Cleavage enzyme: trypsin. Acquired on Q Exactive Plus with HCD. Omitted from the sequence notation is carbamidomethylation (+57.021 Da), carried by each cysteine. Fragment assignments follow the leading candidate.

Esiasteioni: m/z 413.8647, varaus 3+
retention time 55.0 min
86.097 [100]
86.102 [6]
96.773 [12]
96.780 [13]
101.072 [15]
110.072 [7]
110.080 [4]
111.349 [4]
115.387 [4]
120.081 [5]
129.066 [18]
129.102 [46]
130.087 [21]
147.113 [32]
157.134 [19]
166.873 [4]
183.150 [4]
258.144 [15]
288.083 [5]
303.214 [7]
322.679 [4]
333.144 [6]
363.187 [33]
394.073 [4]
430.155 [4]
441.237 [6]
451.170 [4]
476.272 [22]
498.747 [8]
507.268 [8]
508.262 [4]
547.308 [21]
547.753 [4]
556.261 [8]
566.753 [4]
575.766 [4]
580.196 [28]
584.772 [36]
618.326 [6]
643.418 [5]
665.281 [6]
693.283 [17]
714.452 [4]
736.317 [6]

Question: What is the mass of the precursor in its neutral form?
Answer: Result 1238.572 Da; calc: (m/z − 1.00728) × 3.

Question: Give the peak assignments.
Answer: 147.113 [y1], 363.187 [y6 2+], 441.237 [y7 2+], 498.747 [y8 2+], 556.261 [y9 2+], 129.102 [y1-H2O], 130.087 [y1-NH3], 547.753 [y9-NH3 2+], 101.072 [a1], 86.097 [immonium L/I]

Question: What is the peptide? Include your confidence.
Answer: QDDRICAYAK
Conf.: 99%

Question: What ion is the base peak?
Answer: Ion: immonium L/I. m/z: 86.097. Corresponds to the immonium ion of leucine or isoleucine.

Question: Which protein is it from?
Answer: Mycosubtilin synthase subunit B (mycB, Q9R9J0, Bacillus subtilis), residues 1408 to 1417.